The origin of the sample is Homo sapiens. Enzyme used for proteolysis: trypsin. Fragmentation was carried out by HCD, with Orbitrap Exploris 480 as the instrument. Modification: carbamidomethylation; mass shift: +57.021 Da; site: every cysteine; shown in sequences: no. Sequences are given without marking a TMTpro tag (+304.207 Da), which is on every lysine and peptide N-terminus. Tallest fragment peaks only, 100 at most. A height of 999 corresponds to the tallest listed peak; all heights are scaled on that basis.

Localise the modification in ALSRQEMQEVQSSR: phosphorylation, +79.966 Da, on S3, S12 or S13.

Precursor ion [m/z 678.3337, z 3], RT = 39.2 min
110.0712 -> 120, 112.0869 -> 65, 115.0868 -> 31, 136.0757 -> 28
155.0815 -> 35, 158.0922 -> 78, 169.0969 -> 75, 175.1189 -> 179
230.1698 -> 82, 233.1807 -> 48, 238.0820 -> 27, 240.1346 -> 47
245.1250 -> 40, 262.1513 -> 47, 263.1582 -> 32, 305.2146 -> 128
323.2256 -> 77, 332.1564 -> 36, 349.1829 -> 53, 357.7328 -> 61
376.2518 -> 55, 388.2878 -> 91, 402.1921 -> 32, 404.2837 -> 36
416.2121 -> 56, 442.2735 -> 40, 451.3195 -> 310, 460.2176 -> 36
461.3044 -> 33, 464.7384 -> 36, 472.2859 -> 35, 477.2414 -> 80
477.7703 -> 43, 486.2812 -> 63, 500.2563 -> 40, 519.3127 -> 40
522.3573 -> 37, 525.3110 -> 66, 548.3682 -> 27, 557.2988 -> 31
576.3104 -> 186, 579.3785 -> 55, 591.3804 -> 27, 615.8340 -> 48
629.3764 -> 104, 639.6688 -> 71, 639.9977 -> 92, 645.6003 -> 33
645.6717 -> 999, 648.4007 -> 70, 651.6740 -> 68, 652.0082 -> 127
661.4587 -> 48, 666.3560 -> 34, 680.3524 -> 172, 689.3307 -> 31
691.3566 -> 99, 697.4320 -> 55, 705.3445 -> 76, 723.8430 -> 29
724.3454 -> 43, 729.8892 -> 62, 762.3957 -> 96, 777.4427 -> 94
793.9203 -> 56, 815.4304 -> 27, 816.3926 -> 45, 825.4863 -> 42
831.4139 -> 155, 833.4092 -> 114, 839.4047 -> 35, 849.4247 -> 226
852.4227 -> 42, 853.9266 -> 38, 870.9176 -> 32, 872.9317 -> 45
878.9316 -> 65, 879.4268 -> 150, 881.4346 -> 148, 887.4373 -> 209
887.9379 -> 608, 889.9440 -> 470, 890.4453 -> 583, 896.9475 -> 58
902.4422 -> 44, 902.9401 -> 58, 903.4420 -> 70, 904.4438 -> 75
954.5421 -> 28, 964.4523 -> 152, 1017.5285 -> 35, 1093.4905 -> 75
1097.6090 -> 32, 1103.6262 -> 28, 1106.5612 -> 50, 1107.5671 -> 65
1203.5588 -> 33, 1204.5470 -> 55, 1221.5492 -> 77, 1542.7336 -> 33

Looking at y5 at 576.3104, y7 at 833.4092 and y8 at 964.4523, the match is with S3, not with S12. When tested against y5 at 576.3104, y7 at 833.4092 and y8 at 964.4523, the placement at S3 holds and the placement at S13 does not. It sits on S3: ALS[+79.9663]RQEMQEVQSSR.

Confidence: 99%
Annotation:
112.0869 → R-NH3 immonium
158.0922 → y1-NH3
175.1189 → y1
245.1250 → y2-NH3
262.1513 → y2
305.2146 → cleaved tag
332.1564 → y3-NH3
349.1829 → y3
357.7328 → b4-H3PO4++
376.2518 → b1
460.2176 → y4-NH3
477.2414 → y4
486.2812 → b6-H3PO4++
576.3104 → y5
615.8340 → b8-H3PO4++
645.6717 → parent-H3PO4+++
680.3524 → b9-H3PO4++
689.3307 → y11++
723.8430 → y12-H3PO4++
724.3454 → y12-H3PO4++ 13C
729.8892 → b10-H3PO4++
793.9203 → b11-H3PO4++
833.4092 → y7
964.4523 → y8
1093.4905 → y9
1221.5492 → y10